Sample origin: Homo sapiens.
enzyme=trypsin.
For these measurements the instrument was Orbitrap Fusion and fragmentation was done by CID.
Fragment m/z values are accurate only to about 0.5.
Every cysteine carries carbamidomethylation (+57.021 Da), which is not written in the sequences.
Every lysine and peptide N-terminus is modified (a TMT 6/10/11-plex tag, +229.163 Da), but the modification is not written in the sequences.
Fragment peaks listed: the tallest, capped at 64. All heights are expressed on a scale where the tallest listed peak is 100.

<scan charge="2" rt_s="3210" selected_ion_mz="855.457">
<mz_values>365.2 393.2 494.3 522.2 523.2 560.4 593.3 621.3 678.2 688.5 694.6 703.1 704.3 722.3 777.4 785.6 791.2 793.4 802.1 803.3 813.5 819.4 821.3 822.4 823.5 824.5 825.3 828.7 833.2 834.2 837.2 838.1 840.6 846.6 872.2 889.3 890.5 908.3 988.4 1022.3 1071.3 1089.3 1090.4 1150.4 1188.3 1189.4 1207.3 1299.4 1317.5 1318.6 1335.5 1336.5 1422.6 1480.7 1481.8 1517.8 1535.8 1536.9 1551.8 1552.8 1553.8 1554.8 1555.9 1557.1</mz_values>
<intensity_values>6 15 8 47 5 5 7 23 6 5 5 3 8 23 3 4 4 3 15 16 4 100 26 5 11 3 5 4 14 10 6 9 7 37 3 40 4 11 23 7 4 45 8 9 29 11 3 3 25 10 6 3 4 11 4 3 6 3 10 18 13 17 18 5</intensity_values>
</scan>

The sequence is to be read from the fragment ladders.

In neutral form, the 2+ precursor at m/z 855.457 has a mass of 1708.899 Da.

y series (read from the C-terminus; start 19.018, water plus a proton):
y? 802.1: +783.1 = residues left unassigned
y? 889.3: +87.2 = S
y? 988.4: +99.1 = V
y? 1089.3: +100.9 = T
y? 1188.3: +99.0 = V
y? 1317.5: +129.2 = E
How far from the last y ion to MH+? 392.4 = Y with the terminal +229.16

b series, read from the N-terminus, beginning at a proton (1.007):
b1 393.2: +392.2 = Y with the terminal +229.16
b2 522.2: +129.0 = E
b3 621.3: +99.1 = V
b4 722.3: +101.0 = T
b5 821.3: +99.0 = V
b6 908.3: +87.0 = S
b7 1022.3: +114.0 = N
b8 1150.4: +128.1 = Q
b9 1207.3: +56.9 = G
b10 1335.5: +128.2 = Q
b11 1422.6: +87.1 = S
b12 1535.8: +113.2 = L/I
Delta (MH+ - H2O - last b): 156.1 = R

YEVTVSNQGQSLR is the matched peptide, and its calculated mass is 1708.895 Da. These steps cannot tell L from I.

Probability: 0.99
Fragment assignments: 802.1 -> y7 | 889.3 -> y8 | 988.4 -> y9 | 1089.3 -> y10 | 1188.3 -> y11 | 1317.5 -> y12 | 393.2 -> b1 | 522.2 -> b2 | 621.3 -> b3 | 722.3 -> b4 | 821.3 -> b5 | 908.3 -> b6 | 1022.3 -> b7 | 1150.4 -> b8 | 1207.3 -> b9 | 1335.5 -> b10 | 1422.6 -> b11 | 1535.8 -> b12 | 872.2 -> y8-NH3 | 1071.3 -> y10-H2O | 1299.4 -> y12-H2O | 704.3 -> b4-H2O | 803.3 -> b5-H2O | 1517.8 -> b12-H2O | 365.2 -> a1 | 593.3 -> a3 | 793.4 -> a5 | 846.6 -> p-H2O^2 | 523.2 -> b2 iso1 | 822.4 -> b5 iso1 | 1090.4 -> y10 iso1 | 1336.5 -> b10 iso1 | 1536.9 -> b12 iso1